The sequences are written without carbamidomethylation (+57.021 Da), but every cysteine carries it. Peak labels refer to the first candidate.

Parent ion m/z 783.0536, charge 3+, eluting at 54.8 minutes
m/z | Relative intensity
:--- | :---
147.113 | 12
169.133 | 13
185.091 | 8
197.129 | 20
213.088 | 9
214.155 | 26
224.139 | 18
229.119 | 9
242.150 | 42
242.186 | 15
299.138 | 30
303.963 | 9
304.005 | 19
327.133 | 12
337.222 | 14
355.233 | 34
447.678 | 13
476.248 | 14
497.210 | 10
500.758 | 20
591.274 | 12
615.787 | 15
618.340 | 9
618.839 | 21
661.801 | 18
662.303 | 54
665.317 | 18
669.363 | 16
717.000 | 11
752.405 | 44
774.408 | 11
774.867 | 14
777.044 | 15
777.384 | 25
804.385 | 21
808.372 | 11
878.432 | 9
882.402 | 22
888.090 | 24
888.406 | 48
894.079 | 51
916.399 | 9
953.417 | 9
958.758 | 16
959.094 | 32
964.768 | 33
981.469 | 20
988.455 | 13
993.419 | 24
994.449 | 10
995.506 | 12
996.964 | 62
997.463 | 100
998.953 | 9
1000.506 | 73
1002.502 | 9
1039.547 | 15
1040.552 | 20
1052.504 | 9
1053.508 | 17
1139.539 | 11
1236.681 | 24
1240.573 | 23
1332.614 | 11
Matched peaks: 476.248 = y4, 591.274 = y5 +D, 804.385 = y7 +NV, 1000.506 = y9 +PV, 500.758 = y9++, 996.964 = y17++, 1053.508 = y18++ +I, 242.150 = b2 +QL, 355.233 = b3 +I, 224.139 = b2-H2O, 337.222 = b3-H2O, 615.787 = b10-H2O++, 665.317 = b11-H2O++, 214.155 = a2, 777.044 = p-H2O+++, 777.384 = p-NH3+++, 997.463 = y17++ isotope
Matches:
1. QLIPQQCHENVPVNVDEATR [0.90]
Modifications: only the fixed ones
Chemical formula: C98H159N31O34S
Matched intensity: 38%
Bond coverage: 6 of 19
Source protein: Ribosomal biosis factor (RBIS, A0ABI0NXN5)
Organism: Bos taurus
Stretches of unproven order: Q1-L2, P4-V11, P12-V13, N14-V15, E17-R20

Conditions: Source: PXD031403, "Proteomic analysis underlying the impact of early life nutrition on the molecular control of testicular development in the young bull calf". The sample was obtained from Bos taurus. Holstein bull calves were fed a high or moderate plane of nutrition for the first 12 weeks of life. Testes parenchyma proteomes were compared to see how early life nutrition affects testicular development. Sample conditions: material: testes parenchyma. Peptides were produced with trypsin as the protease. The instrument was Q Exactive, and the fragmentation method was HCD.